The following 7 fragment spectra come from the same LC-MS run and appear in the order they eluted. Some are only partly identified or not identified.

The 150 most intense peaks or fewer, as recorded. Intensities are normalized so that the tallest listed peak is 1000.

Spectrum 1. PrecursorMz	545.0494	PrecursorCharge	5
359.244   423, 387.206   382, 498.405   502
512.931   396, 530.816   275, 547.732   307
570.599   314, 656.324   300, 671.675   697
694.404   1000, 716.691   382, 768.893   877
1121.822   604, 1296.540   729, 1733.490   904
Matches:
* SGM(ox)FETTDYHPQDHHEVPTHALR (60%)
* other (40%)
Observed mass: 2720.211 Da
Assignments: y6+ at 694.404 | y13++ at 768.893 | y3+ at 359.244 | y13+++ at 512.931

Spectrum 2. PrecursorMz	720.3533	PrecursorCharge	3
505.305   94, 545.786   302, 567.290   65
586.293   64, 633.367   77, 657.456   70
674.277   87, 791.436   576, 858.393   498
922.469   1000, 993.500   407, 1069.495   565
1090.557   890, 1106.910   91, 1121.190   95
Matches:
* IAQGSQSADPNPAMASQTASVK (90%)
Formula: C88H147N27O34S
Explained intensity: 92%
Cleavages seen: 7 of 21
Observed mass: 2158.038 Da
Stretches of unproven order: I1-D9, P10-N11, A15-S16, T18-K22
Assignments: y9+ at 922.469 | y11+ at 1090.557 | y8+ at 791.436 | b11+ at 1069.495 | b9+ at 858.393 | y10+ at 993.500 | y11++ at 545.786 | y5+ at 505.305 | y6+ at 633.367 | b6-H2O+ at 567.290

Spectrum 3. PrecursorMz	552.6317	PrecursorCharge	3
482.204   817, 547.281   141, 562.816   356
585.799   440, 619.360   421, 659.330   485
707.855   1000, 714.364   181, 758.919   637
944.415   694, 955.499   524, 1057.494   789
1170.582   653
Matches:
* LKPFLLDDHNTSQK (90%)
Formula: C74H118N20O23
Explained intensity: 59%
Cleavages seen: 6 of 13
Observed mass: 1654.873 Da
Stretches of unproven order: L1-K2, H9-K14
Assignments: y12++ at 707.855 | y9+ at 1057.494 | y8+ at 944.415 | y10+ at 1170.582 | y11++ at 659.330 | y10++ at 585.799 | y6+ at 714.364

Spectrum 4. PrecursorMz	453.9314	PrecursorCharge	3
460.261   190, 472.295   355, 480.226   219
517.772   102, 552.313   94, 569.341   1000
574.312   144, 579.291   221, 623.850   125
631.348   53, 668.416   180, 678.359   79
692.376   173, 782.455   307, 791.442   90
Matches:
* LVIDHNVPPSLR (99%)
Formula: C61H102N18O17
Explained intensity: 83%
Cleavages seen: 8 of 11
Observed mass: 1358.772 Da
Stretches of unproven order: P9-R12
Assignments: y5+ at 569.341 | y4+ at 472.295 | y7+ at 782.455 | y8++ at 460.261 | y6+ at 668.416 | b6+ at 692.376 | y10++ at 574.312 | y11++ at 623.850 | y9++ at 517.772 | y5-NH3+ at 552.313 | b7+ at 791.442

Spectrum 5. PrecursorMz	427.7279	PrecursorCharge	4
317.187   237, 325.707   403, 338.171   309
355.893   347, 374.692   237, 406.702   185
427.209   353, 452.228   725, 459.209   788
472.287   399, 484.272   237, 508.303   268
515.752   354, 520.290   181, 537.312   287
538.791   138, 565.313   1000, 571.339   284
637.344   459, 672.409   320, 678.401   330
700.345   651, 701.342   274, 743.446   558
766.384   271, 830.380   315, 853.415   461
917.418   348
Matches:
* SLHNLLLSEEM(ox)IHR (90%)
Formula: C73H122N22O23S
Explained intensity: 52%
Cleavages seen: 5 of 13
Observed mass: 1706.882 Da
Stretches of unproven order: S1-N4, E9-R14
Assignments: b5+ at 565.313 | y7++ at 459.209 | b4+ at 452.228 | y7-CH4SO+ at 853.415 | y5-CH4SO+ at 637.344 | y8++ at 515.752 | y7+ at 917.418 | b6+ at 678.401 | y6+ at 830.380 | a5+ at 537.312 | y6-CH4SO+ at 766.384 | y4-CH4SO+ at 508.303

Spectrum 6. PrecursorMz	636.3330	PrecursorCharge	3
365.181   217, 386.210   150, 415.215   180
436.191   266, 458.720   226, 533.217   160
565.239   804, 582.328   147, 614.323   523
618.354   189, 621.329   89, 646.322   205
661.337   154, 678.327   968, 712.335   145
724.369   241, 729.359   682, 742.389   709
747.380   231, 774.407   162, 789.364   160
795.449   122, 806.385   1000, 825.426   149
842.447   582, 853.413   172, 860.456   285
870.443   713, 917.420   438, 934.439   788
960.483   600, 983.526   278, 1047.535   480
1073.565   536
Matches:
* TNVAM(ox)LTILQQLEM(ox)NR (99%)
Formula: C79H139N23O27S2
Explained intensity: 76%
Cleavages seen: 9 of 15
Observed mass: 1905.977 Da
Stretches of unproven order: T1-A4, M5-L6, M14-R16
Assignments: y6+ at 806.385 | y5+ at 678.327 | y4+ at 565.239 | y7+ at 934.439 | y7-CH4SO+ at 870.443 | y6-CH4SO+ at 742.389 | b7-H2O+ at 729.359 | b8-H2O+ at 842.447 | y5-CH4SO+ at 614.323 | y8+ at 1047.535 | y7-NH3+ at 917.420 | b8+ at 860.456 | y8-CH4SO+ at 983.526 | y3+ at 436.191 | b7+ at 747.380 | y7-H2O++ at 458.720 | b6+ at 646.322 | y6-NH3+ at 789.364 | b4+ at 386.210 | b6-CH4SO+ at 582.328

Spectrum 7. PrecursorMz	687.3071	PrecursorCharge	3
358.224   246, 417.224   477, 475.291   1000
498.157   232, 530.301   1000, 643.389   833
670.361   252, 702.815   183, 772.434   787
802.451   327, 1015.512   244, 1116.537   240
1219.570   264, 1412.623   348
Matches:
* NFFDWMGM(ox)NEEILNQR (80%)
* NFFDWM(ox)GMNEEILNQR (5%)
Localization is not certain.
Observed mass: 2058.899 Da
Assignments (first sequence): y4+ at 530.301 | y5+ at 643.389 | y6+ at 772.434 | y3+ at 417.224 | y10+ at 1219.570 | y8+ at 1015.512

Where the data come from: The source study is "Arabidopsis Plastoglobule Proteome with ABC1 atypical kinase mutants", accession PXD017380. The sample was obtained from Arabidopsis thaliana. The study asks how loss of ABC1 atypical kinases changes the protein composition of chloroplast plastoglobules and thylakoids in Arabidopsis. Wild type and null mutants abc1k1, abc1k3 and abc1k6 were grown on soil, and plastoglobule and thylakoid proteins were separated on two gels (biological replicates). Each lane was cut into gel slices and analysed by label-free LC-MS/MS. Peptides were generated by digestion with trypsin. Instrument for these spectra: Q Exactive.